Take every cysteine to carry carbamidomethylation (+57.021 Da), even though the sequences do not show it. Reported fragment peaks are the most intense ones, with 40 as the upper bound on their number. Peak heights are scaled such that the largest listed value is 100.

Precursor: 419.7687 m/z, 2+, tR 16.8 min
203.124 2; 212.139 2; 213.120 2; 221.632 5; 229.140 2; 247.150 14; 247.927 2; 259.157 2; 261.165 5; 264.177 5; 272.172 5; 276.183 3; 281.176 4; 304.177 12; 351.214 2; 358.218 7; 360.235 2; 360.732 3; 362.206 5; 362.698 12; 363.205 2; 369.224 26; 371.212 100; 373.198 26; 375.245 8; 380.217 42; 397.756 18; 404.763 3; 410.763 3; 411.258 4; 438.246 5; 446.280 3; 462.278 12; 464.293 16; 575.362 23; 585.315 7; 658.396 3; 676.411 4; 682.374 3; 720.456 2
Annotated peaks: y3+ +PPR[Label:13C(6)] (375.245), y4+ +S (462.278), y5+ +L (575.362), b2+ +TR[Label:13C(6)] (264.177), b4+ +LS (464.293), b5++ +P (281.176), b6+ +P (658.396), y2-NH3+ (261.165), y3-NH3+ (358.218), y6-NH3+ (720.456), y6-NH3++ (360.732), b2-NH3+ (247.150), b3-NH3+ (360.235), b4-H2O+ (446.280), b5-H2O++ (272.172), prec-H2O++ (410.763), prec-NH3++ (411.258)
Possible identities:
#1 TR[Label:13C(6)]LSPPR[Label:13C(6)], confident, 99%
Modified residues: a heavy SILAC label on R2 and a heavy SILAC label on R7; Chemical formula: C23[13C]12H63N13O10; Monoisotopic mass: 837.5223 Da; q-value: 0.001; Source protein: RNA-binding protein 14 (RBM14, Q96PK6); Species: Homo sapiens; Measured neutral mass: 837.523 Da; Order not fixed by the main ion series: T1-R2

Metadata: Species sampled: Homo sapiens. The study asks why CD22BBz CAR T-cells respond poorly to antigen-low leukemia, using SILAC phosphoproteomics. CD22BBz CAR Jurkat cells were co-incubated for 15 minutes with NALM6 cells expressing wild-type or low CD22. Heavy and light CAR-Jurkat cells were mixed per replicate, with label-flip in two of four replicates. Recorded for this sample: strain: Jurkat (CD22BBz CAR clone) co-incubated with NALM6; material: cells; time: 15 min co-incubation; extract: phosphopeptides (TiO2 and Fe-NTA enrichment); fraction: high pH fraction 6. Proteins were cut into peptides with trypsin. Acquired on Q Exactive HF-X with HCD.